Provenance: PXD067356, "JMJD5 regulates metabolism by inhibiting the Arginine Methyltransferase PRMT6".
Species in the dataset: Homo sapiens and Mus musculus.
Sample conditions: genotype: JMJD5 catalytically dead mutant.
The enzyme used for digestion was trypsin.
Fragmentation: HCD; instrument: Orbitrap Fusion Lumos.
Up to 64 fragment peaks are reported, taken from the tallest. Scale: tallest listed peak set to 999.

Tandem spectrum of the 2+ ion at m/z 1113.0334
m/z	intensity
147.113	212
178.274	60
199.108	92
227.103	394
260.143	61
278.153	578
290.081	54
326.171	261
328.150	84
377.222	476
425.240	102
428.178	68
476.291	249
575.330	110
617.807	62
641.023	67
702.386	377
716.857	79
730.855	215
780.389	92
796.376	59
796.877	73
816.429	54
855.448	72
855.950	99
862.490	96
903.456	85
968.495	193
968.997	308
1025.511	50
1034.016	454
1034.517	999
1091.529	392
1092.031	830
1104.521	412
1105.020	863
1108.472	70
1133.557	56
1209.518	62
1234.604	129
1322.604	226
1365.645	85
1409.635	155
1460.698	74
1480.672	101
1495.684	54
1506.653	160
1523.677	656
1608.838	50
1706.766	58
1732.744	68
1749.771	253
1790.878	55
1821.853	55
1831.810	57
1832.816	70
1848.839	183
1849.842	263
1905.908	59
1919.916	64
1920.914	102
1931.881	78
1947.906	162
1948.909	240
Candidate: [Carbamyl]-DMPETSFTRTISNPEVVMK
Confidence: 65%
Other contenders: none
Neutral mass: 2224.052 Da
Matched peaks:
147.113 y1 +K
278.153 y2 +M
377.222 y3 +V
476.291 y4 +V
702.386 y6 +PE
816.429 y7 +N
903.456 y8 +S
1608.838 y14
855.448 y15^2 +T
968.495 y17^2 +PE
1034.016 y18^2 +M
290.081 b2 +[Carbamyl]-DM
1108.472 b9
1209.518 b10 +T
1322.604 b11 +I
1409.635 b12 +S
1523.677 b13 +N
1749.771 b15 +PE
1848.839 b16 +V
1947.906 b17 +V
260.143 y2-H2O
1025.511 y18-NH3^2
1506.653 b13-NH3
1732.744 b15-NH3
1831.810 b16-NH3
1495.684 a13
1919.916 a17
1104.521 precursor-NH3^2
199.108 PE-CO internal
227.103 PE internal
326.171 PEV internal
328.150 PET internal
425.240 PEVV internal
428.178 SNPE internal
855.950 y15^2 13C
968.997 y17^2 13C
1034.517 y18^2 13C
1105.020 precursor-NH3^2 13C
1832.816 b16-NH3 13C
1849.842 b16 13C
1920.914 a17 13C
1948.909 b17 13C